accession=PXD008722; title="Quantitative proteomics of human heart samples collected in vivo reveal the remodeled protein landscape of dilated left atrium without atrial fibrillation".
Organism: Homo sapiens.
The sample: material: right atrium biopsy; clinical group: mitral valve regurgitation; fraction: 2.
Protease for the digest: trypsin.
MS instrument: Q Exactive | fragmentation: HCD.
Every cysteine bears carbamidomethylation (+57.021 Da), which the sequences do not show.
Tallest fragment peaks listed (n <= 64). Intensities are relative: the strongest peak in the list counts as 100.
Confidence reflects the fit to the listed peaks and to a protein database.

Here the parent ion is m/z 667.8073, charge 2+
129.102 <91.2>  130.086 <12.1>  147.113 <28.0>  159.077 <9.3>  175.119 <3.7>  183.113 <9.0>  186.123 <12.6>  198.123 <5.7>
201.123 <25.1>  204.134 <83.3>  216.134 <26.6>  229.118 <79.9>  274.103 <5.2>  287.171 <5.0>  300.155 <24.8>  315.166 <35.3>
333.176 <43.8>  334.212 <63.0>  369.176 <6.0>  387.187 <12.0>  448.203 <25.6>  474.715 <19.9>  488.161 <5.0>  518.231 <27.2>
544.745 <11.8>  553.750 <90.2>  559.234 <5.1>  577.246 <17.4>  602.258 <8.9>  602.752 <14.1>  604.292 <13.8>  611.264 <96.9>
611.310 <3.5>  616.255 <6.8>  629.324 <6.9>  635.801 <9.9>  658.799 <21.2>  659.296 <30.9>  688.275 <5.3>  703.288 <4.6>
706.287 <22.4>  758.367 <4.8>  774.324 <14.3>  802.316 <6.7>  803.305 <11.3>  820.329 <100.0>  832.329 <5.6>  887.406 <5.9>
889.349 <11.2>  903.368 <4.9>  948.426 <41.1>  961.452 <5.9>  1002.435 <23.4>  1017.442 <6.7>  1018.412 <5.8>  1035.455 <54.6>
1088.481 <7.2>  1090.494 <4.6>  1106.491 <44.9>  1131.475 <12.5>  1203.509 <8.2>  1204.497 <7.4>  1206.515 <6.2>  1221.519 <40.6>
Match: IDASKNEEDEGK
Est. probability: 99%
Could also be: n/a
Modifications: none | Formula: C53H87N15O25 | Mass error: +0.2 ppm | Protein: Isoform 2 of Heterogeneous nuclear ribonucleoprotein D0 (HNRNPD, Q14103-2) | Organism: Homo sapiens | Neutral mass: 1333.600 Da
Peak labels: y1-H2O 129.10 | y1-NH3 130.09 | y1 147.11 | int(AS) 159.08 | y2-H2O 186.12 | int(SK-H2O) 198.12 | a2 201.12 | y2 204.13 | int(SK) 216.13 | b2 229.12 | int(DAS) 274.10 | int(ASK) 287.17 | b3 300.16 | b6^2 315.17 | y3 333.18 | b4-H2O 369.18 | b4 387.19 | y4 448.20 | y8^2 474.72 | int(NEED) 488.16 | y9^2 518.23 | y10-H2O^2 544.75 | y10^2 553.75 | y5-H2O 559.23 | y5 577.25 | y11-H2O^2 602.26 | y11-NH3^2 602.75 | y11^2 611.26 | b6-H2O 611.31 | b6 629.32 | precursor-H2O^2 658.80 | precursor-NH3^2 659.30 | y6-H2O 688.28 | y6 706.29 | b7 758.37 | y7-H2O 802.32 | y7-NH3 803.31 | y7 820.33 | b8 887.41 | y8 948.43 | b9 1002.44 | y9-H2O 1017.44 | y9 1035.46 | y10-H2O 1088.48 | y10 1106.49 | b10 1131.48 | y11-H2O 1203.51 | y11-NH3 1204.50 | y11 1221.52